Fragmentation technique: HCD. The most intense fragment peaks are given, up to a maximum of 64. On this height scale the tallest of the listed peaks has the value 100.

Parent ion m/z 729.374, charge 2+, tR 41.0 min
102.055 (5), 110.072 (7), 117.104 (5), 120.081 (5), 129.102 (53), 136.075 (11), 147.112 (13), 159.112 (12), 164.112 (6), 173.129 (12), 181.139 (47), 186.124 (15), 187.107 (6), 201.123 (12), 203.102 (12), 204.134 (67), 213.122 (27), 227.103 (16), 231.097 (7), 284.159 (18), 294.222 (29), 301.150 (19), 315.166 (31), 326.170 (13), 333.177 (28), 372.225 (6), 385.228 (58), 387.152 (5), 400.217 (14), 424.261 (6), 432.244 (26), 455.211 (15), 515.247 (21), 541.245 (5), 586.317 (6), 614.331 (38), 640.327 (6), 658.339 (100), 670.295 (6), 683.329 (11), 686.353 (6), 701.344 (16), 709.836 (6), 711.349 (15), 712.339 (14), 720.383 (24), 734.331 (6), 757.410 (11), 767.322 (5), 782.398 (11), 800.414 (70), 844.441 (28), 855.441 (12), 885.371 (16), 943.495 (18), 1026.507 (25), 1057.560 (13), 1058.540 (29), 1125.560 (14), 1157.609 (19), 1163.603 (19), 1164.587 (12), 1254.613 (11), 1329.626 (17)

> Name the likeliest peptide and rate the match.
  KGDVDVSVPEVEGK (prob. 99%)

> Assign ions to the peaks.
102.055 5 imm. E
110.072 7 n/a
117.104 5 n/a
120.081 5 n/a
129.102 53 y1-H2O
136.075 11 n/a
147.112 13 y1
159.112 12 n/a
164.112 6 n/a
173.129 12 n/a
181.139 47 n/a
186.124 15 b2
187.107 6 y2-NH3
201.123 12 n/a
203.102 12 n/a
204.134 67 y2
213.122 27 n/a
227.103 16 internal-PE
231.097 7 n/a
284.159 18 internal-SVP
294.222 29 n/a
301.150 19 b3
315.166 31 y3-H2O
326.170 13 internal-VPE
333.177 28 y3
372.225 6 a4
385.228 58 n/a
387.152 5 internal-GDVD
400.217 14 b4
424.261 6 n/a
432.244 26 y4
455.211 15 internal-PEVE
515.247 21 b5
541.245 5 n/a
586.317 6 n/a
614.331 38 n/a
640.327 6 y6-H2O
658.339 100 y6
670.295 6 n/a
683.329 11 b7-H2O
686.353 6 n/a
701.344 16 b7
709.836 6 n/a
711.349 15 n/a
712.339 14 n/a
720.383 24 n/a
734.331 6 n/a
757.410 11 y7
767.322 5 n/a
782.398 11 b8-H2O
800.414 70 b8
844.441 28 y8
855.441 12 n/a
885.371 16 n/a
943.495 18 n/a
1026.507 25 b10
1057.560 13 n/a
1058.540 29 y10
1125.560 14 n/a
1157.609 19 y11
1163.603 19 n/a
1164.587 12 n/a
1254.613 11 b12
1329.626 17 n/a

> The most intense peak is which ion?
Ion: y6. m/z: 658.339. Corresponds to the last 6 residues (PEVEGK), charge 1+.

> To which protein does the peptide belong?
Neuroblast differentiation-associated protein AHNAK (AHNAK, Q09666), residues 2468 to 2481.

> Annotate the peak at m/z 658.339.
mz=658.339; ion=y6; description=the last 6 residues (PEVEGK), charge 1+

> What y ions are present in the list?
y1, y2, y3, y4, y6, y7, y8, y10 and y11.